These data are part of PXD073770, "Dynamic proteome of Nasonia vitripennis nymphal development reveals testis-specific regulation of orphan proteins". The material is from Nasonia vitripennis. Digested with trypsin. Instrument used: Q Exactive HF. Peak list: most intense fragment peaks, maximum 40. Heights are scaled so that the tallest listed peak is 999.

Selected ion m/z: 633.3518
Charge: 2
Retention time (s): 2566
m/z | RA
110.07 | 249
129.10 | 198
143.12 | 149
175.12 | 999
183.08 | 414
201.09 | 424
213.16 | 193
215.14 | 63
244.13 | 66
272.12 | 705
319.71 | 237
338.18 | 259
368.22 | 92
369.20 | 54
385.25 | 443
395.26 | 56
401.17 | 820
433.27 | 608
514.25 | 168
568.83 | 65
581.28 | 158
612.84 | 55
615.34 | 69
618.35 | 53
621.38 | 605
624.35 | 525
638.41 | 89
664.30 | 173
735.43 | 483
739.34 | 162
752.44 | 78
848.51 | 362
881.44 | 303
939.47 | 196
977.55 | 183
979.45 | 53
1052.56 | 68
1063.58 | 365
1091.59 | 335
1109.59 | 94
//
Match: [+42.0106]-SAAELNPRPIR (prob. 0.99)
Mods: acetylation on the N-terminus
Calculated mass: 1264.6888 Da
Precursor error: +0.2 ppm
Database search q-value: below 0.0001
Protein: ATP synthase F(0) complex subunit e, mitochondrial (100120143, A0A7M6UDK3)
Residues whose order the peaks leave open: P7-R8, P9-I10
Ion assignments:
y1: 175.12
b2-H2O: 183.08
b2: 201.09
a3: 244.13
b3: 272.12
y5^2+: 319.71
y6-NH3^2+: 368.22
y3: 385.25
b4: 401.17
y7^2+: 433.27
b5: 514.25
y10^2+: 568.83
y5-NH3: 621.38
prec-H2O^2+: 624.35
y5: 638.41
y6-NH3: 735.43
y6: 752.44
y7-NH3: 848.51
b8: 881.44
y8-NH3: 977.55